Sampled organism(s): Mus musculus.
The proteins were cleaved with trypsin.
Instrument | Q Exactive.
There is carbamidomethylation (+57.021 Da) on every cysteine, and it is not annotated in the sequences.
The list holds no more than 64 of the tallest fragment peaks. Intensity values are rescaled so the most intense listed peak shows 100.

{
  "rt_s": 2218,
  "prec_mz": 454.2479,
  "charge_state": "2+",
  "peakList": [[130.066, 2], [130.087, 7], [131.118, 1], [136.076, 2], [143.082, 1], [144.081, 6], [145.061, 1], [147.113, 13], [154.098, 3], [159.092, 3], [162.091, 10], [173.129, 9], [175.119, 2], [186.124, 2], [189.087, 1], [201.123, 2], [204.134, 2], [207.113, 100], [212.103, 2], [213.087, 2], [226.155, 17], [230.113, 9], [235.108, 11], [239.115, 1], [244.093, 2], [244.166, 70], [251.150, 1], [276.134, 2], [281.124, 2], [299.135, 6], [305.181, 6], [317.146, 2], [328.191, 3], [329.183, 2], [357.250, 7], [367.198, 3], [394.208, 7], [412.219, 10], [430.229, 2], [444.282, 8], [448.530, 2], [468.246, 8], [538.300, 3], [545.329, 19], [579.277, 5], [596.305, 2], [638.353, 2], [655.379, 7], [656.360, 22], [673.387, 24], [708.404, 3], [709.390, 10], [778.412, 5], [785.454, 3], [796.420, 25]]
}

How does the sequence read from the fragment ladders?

The precursor appears at m/z 454.2479 with charge 2+; its neutral mass is 906.481 Da.

The y-ion series, read from the C-terminus, with a start of 19.018 (water plus a proton):
y1 147.113: +128.095 = K
y2 244.166: +97.053 = P
y3 357.250: +113.084 = L/I
y4 444.282: +87.032 = S
y5 545.329: +101.047 = T
y6 673.387: +128.058 = Q
Remainder from the last y ion to MH+: 234.10 = possibly A + Y, or F + S, or H + P

What the steps support is [234.10 Da]QTSLPK; they leave the rest open. Leu and Ile weigh the same, so both are written L.

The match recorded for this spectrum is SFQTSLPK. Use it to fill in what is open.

234.10 Da is SF, whose residues add up to 234.100.
Its calculated mass is 906.481 Da, and the precursor gives 906.481.

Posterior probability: 0.99
Peaks accounted for: 130.087 y1-17; 147.113 y1; 173.129 internal-SL-28; 189.087 internal-TS; 201.123 internal-SL; 207.113 a2; 212.103 internal-QT-18; 226.155 y2-18; 230.113 internal-QT; 235.108 b2; 244.166 y2; 276.134 internal-FQ; 299.135 internal-QTS-18; 317.146 internal-QTS; 328.191 y6-18^2; 357.250 y3; 430.229 internal-QTSL; 444.282 y4; 545.329 y5; 655.379 y6-18; 656.360 y6-17; 673.387 y6